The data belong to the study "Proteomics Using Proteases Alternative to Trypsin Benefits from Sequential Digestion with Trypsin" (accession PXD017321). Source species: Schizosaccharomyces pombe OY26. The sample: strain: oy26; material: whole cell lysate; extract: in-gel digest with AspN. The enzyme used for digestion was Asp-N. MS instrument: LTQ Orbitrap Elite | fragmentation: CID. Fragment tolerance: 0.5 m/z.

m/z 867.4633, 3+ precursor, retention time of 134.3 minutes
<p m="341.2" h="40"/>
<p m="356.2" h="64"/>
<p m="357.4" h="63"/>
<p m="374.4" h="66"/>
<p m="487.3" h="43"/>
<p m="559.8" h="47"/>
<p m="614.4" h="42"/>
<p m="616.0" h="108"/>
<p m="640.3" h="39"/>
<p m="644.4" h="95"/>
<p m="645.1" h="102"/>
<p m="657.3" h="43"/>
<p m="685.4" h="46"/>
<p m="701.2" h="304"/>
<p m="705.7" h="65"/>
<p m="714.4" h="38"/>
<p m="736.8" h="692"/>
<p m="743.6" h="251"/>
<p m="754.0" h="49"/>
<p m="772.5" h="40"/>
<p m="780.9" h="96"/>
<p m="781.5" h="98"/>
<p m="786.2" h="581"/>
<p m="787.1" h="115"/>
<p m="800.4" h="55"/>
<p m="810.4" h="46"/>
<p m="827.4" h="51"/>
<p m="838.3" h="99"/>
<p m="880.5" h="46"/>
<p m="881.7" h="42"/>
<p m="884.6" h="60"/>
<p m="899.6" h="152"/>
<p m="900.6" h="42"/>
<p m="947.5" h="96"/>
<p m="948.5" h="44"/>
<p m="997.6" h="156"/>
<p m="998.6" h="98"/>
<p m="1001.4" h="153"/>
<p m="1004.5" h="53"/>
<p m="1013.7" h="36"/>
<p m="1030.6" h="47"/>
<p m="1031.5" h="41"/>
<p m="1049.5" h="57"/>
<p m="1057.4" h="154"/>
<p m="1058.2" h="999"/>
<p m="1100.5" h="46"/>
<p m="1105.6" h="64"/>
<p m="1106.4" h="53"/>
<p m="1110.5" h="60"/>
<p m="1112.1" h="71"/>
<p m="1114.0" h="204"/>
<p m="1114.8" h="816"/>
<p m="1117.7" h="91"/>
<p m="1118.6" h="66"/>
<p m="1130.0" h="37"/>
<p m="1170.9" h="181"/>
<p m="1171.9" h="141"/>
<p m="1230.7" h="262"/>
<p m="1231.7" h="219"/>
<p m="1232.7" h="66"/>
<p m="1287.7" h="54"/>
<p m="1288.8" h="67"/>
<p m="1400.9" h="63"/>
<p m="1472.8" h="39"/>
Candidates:
1. (ac)-SQKEVADFGLIGLAVMGQNLILNGA (99%)
Calculated mass: 2599.3680 Da
Error: +0.0 ppm
Matched intensity: 49%
Bond coverage: 17 of 24
Precursor neutral mass: 2599.368 Da
What each peak is: y4-H2O (356.2), y4 (374.4), y5 (487.3), b5 (614.4), b11²⁺ (616.0), b12²⁺ (644.4), b6 (685.4), b13²⁺ (701.2), y7 (714.4), b14²⁺ (736.8), b15²⁺ (786.2), b7 (800.4), y9 (899.6), y9 iso1 (900.6), b8 (947.5), b8 iso1 (948.5), b19²⁺ (1001.4), b9 (1004.5), y10 (1030.6), b20²⁺ (1057.4), b10-NH3 (1100.5), b21²⁺ (1114.0), b10 (1117.7), b10 iso1 (1118.6), b22²⁺ (1170.9), b11 (1230.7), b11 iso1 (1231.7), b12 (1287.7), b13 (1400.9)